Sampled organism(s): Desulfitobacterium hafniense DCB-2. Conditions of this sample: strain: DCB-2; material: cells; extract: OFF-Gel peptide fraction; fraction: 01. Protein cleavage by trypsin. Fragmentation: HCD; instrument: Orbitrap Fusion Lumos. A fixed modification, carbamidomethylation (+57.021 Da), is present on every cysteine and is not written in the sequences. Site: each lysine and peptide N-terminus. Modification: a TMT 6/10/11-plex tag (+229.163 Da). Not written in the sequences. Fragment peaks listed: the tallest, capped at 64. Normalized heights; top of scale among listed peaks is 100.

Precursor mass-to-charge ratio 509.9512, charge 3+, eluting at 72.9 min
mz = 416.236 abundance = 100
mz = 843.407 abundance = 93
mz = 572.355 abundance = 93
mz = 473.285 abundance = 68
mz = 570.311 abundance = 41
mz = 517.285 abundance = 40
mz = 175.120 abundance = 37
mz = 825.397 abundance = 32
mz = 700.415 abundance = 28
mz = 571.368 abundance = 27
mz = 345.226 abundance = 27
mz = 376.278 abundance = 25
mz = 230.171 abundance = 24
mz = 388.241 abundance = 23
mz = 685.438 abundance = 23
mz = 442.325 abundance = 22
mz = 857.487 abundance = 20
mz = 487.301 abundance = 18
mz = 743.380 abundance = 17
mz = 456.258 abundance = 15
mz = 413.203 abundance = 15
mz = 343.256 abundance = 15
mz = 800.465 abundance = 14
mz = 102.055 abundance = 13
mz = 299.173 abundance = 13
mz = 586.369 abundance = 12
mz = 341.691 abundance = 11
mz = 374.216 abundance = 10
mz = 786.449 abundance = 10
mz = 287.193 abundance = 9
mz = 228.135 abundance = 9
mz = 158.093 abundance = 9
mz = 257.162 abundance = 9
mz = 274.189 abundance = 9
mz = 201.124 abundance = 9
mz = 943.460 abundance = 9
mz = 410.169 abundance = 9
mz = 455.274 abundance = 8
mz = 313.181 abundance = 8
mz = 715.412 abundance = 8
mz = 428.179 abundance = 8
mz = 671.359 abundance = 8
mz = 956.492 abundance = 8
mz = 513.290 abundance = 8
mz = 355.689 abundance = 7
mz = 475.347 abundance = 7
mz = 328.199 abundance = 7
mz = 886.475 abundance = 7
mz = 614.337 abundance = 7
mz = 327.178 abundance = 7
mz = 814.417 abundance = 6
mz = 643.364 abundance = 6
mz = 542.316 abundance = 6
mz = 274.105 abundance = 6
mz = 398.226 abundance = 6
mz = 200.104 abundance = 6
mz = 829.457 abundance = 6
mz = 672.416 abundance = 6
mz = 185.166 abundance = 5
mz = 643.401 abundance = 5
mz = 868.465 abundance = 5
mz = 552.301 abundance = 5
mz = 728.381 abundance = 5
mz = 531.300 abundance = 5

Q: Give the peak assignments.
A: 102.055 is imm(E) | 158.093 is y1-NH3+ | 175.120 is y1+ | 200.104 is int QA | 228.135 is int VQ | 230.171 is cleaved tag | 257.162 is y2-NH3+ | 274.105 is int TGD | 274.189 is y2+ | 287.193 is b1+ | 299.173 is int VQA | 328.199 is y3-NH3+ | 345.226 is y3+ | 388.241 is a2+ | 398.226 is b2-H2O+ | 416.236 is b2+ | 428.179 is int PGTGD | 455.274 is y4-H2O+ | 456.258 is y4-NH3+ | 473.285 is y4+ | 513.290 is b3+ | 542.316 is a4+ | 552.301 is b4-H2O+ | 570.311 is b4+ | 572.355 is y5+ | 643.364 is a5+ | 671.359 is b5+ | 685.438 is y6+ | 728.381 is b6+ | 800.465 is y7+ | 825.397 is b7-H2O+ | 843.407 is b7+ | 857.487 is y8+ | 956.492 is b8+

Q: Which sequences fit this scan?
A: GEPGTGDIVQAVR [near certain]
Probably co-isolated: TADPEAEVLAQR/3 at m/z 510.28, with 374.216 is y3+ | 487.301 is y4+ | 517.285 is b3+ | 586.369 is y5+ | 614.337 is b4+ | 715.412 is y6+ | 743.380 is b5+ | 786.449 is y7+ | 814.417 is b6+ | 943.460 is b7+